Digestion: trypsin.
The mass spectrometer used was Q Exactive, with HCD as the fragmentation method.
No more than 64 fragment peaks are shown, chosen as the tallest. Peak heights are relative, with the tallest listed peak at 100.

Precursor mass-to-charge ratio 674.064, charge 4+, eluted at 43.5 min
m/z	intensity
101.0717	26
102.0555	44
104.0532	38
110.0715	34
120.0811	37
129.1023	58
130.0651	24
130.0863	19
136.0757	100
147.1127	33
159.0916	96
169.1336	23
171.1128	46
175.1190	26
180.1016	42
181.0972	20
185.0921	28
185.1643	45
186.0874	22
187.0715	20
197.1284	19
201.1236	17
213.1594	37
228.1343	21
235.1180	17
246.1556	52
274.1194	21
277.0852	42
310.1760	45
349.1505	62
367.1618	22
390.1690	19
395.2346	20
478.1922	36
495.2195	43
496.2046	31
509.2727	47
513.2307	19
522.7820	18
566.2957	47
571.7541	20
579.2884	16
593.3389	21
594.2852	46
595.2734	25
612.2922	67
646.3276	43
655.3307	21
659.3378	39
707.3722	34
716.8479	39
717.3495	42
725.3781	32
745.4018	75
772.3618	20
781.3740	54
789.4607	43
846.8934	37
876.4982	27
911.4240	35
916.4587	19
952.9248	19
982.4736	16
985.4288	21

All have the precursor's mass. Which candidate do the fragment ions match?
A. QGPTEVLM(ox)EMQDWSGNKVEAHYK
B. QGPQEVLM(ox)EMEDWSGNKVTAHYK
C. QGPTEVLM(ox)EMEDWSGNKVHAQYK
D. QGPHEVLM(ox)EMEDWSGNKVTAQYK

Answer: C

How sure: 95%
Marked peaks: imm Y 136.0757 | imm W 159.0916 | y6 745.4018 | b6 612.2922 | y1-H2O 129.1023 | y13++ 781.3740 | y4 509.2727 | y10++ 566.2957 | b6-H2O 594.2852 | int VL-CO 185.1643 | y2 310.1760 | imm E 102.0555 | y5 646.3276 | b5-H2O 495.2195 | y12++ isotope 717.3495 | int M(ox)E 277.0852 | y11++ 659.3378 | y12++ 716.8479 | imm M 104.0532 | int VL 213.1594 | y14++ 846.8934 | y15++ 911.4240 | b7-H2O 707.3722 | imm H 110.0715 | y1 147.1127 | b7 725.3781 | b5-NH3 496.2046 | a1 101.0717 | b6-NH3 595.2734 | b4-NH3 367.1618 | b2 186.0874 | int WS 274.1194 | y13-H2O++ 772.3618 | y1-NH3 130.0863 | b5 513.2307 | int LM(ox)E 390.1690 | y9++ 522.7820
Likely co-fragmented peptide: HVFNNIGEAYSPVTGIFR, charge 3, m/z 674.35; its peaks: y1 175.1190 | y5 593.3389 | y7 789.4607 | y8 876.4982 | b9 982.4736